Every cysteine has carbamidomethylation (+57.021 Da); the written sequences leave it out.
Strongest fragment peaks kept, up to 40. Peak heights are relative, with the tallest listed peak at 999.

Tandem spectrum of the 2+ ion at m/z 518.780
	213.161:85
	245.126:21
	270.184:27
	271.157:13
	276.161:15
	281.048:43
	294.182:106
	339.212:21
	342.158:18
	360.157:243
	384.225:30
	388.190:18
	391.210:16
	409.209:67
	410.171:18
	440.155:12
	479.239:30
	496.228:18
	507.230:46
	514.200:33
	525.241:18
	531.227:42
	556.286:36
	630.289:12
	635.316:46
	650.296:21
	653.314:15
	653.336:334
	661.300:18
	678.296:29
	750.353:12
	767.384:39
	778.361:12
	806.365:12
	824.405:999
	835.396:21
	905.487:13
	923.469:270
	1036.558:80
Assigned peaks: y2 294.182 | y3 409.209 | y4 556.286 | y5 653.336 | y6 767.384 | y7 824.405 | y8 923.469 | b2 213.161 | b3 270.184 | b4 384.225 | y5-H2O 635.316 | y6-NH3 750.353 | prec 1036.558 | internal PFD 360.157 | internal PFDF 507.230
Peptide call: IVGNPFDFK
Certainty: 0.99
Lower-ranked matches: none
Molecular formula: C50H73N11O13; Calculated mass: 1035.5389 Da; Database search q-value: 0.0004; From protein: aldehyde dehydrogenase (NAD(+)) (aldh2.L, Q6DCT5); Protein positions: 351-359; Precursor neutral mass: 1035.545 Da; Stretches of unproven order: F8-K9

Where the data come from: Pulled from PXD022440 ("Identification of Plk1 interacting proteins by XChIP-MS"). The sample was sourced from Xenopus laevis. Recorded for this sample: material: chromatin immunoprecipitate from sperm nuclei replicated in egg extract; extract: formaldehyde cross-linked chromatin immunoprecipitation, in-gel tryptic digest. The digest was prepared with trypsin. The instrument used was TripleTOF 4600.